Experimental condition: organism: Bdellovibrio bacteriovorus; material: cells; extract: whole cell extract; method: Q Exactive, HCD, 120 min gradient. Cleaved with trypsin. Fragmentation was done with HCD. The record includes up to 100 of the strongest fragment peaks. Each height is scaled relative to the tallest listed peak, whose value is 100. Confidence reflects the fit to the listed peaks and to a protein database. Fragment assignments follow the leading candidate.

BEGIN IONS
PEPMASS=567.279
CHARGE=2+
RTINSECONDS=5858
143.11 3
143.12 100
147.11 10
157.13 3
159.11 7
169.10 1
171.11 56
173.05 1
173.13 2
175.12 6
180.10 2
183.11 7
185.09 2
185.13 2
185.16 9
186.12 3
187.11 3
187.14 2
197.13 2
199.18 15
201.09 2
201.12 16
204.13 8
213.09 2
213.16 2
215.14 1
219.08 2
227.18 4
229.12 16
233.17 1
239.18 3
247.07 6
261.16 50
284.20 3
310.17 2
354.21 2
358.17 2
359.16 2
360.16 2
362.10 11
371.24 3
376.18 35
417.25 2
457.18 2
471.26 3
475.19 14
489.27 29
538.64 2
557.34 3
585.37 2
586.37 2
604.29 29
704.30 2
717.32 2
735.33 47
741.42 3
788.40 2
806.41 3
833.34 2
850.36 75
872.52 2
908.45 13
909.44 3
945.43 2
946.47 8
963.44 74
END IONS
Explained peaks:
a(2): 143.12
y(1): 147.11
b(2): 171.11
internal DG: 173.05
internal VL-CO: 185.16
y(2)-H2O: 186.12
y(2)-NH3: 187.11
internal LD-CO: 201.12
y(2): 204.13
internal VL: 213.16
internal DM-CO: 219.08
internal LD: 229.12
internal DM: 247.07
y(3): 261.16
b(3): 284.20
y(4)-H2O: 358.17
y(4)-NH3: 359.16
internal LDM: 360.16
internal DMD: 362.10
y(4): 376.18
y(5)-H2O: 471.26
internal LDMD: 475.19
y(5): 489.27
y(6): 604.29
y(7)-H2O: 717.32
y(7): 735.33
y(8)-NH3: 833.34
y(8): 850.36
y(9)-H2O: 945.43
y(9): 963.44
Ranking:
* AVLDMDLDGGK: 0.99
PTMs: none | Theoretical neutral mass: 1132.5434 Da | Explained intensity: 84% | Cleavages seen: 9 of 10 | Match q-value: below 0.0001 | Order not shown by the fragments: A1-V2